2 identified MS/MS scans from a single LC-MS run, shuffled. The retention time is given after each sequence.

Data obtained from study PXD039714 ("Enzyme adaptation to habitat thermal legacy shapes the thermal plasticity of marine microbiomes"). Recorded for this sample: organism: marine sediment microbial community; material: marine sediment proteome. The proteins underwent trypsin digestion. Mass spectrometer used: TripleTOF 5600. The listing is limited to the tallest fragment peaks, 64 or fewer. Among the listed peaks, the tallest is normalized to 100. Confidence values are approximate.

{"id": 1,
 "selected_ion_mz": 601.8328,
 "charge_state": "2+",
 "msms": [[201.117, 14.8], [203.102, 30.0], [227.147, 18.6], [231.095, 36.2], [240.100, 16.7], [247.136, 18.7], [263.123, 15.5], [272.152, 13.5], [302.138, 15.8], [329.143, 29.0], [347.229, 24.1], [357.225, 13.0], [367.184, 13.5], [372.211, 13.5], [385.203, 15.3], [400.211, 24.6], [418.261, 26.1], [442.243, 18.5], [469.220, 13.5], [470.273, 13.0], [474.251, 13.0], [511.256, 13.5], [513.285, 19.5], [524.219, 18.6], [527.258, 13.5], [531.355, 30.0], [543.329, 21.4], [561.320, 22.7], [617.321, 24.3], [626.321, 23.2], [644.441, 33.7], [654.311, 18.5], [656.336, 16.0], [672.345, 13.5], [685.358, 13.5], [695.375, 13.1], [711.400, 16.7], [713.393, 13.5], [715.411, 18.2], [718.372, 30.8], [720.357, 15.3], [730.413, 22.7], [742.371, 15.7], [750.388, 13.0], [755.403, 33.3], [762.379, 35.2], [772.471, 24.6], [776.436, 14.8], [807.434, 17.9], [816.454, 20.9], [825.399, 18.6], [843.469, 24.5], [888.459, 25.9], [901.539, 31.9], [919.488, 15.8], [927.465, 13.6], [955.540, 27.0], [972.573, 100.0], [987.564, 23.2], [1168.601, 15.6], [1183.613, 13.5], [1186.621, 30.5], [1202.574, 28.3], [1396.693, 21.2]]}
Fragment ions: 347.229 (y3), 418.261 (y4), 531.355 (y5), 644.441 (y6), 901.539 (y8), 972.573 (y9), 231.095 (b2), 302.138 (b3), 955.540 (y9-NH3), 654.311 (b6-H2O), 203.102 (a2), 329.143 (int(AEQ))
Interpretation: TEAEQIIASIK
How sure: near certain, 99%
tR = 111.2 min

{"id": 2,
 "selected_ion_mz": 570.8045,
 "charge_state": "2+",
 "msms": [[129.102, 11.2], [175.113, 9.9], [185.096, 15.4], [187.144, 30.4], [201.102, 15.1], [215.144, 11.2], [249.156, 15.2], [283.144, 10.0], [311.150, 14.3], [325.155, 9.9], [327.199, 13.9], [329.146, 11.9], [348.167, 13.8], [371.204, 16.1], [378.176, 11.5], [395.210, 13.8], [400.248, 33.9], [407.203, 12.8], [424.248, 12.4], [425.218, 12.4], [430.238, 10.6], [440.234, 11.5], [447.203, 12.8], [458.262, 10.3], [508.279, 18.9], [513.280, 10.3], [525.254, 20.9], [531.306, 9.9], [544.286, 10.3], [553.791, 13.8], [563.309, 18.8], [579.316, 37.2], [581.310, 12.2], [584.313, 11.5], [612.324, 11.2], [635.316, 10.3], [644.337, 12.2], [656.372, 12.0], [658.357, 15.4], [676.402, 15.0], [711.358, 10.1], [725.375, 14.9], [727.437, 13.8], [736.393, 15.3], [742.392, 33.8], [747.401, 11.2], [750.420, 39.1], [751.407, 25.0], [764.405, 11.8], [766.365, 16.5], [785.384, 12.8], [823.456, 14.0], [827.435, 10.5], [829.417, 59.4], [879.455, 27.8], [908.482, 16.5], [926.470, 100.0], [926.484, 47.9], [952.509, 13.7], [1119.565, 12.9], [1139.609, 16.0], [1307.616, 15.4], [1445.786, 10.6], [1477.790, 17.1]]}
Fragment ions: 395.210 (y3), 508.279 (y4), 579.316 (y5), 742.392 (y6), 829.417 (y7), 926.470 (y8), 378.176 (y3-NH3), 725.375 (y6-NH3), 544.286 (b5-H2O), 187.144 (a2)
Interpretation: TIPSYALGYR
How sure: near certain, 99%
tR = 91.9 min